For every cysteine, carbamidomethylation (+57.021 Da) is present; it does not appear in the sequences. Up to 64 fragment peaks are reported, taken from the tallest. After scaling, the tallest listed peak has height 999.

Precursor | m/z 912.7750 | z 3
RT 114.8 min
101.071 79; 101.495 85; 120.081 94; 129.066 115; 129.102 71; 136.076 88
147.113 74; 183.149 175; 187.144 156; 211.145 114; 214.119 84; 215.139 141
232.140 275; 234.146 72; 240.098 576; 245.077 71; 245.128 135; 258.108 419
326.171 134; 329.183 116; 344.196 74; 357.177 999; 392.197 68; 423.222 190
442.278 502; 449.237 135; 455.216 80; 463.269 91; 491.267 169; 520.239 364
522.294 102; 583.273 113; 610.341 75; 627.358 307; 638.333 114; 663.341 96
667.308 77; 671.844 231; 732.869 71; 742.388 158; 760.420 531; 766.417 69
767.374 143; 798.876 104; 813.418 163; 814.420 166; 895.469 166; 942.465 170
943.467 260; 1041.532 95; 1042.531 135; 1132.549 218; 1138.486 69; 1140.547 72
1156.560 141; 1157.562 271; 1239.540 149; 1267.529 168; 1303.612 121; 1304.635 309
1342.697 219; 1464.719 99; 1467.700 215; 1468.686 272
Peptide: TLYDGLESLSDEAPIDEQPTLSQSK [0.90]
Molecular formula: C117H186N28O47
Theoretical neutral mass: 2735.3025 Da
Mass error: +0.2 ppm
Explained intensity: 19%
Backbone bonds with an ion: 8 of 24
Order not fixed by the main ion series: T1-L2, Y3-L6, E7-A13, P14-I15, D16-Q18, P19-L21, S22-Q23
Identified fragments:
  147.11 y1
  234.15 y2
  449.24 y4
  760.42 y7
  1132.55 y10
  1342.70 y12
  671.84 y12++
  215.14 b2
  663.34 b6
  129.10 y1-H2O
  344.20 y3-H2O
  187.14 a2
  101.07 imm. Q
  136.08 imm. Y

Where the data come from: The sample was digested using trypsin. MS/MS fragmentation: HCD.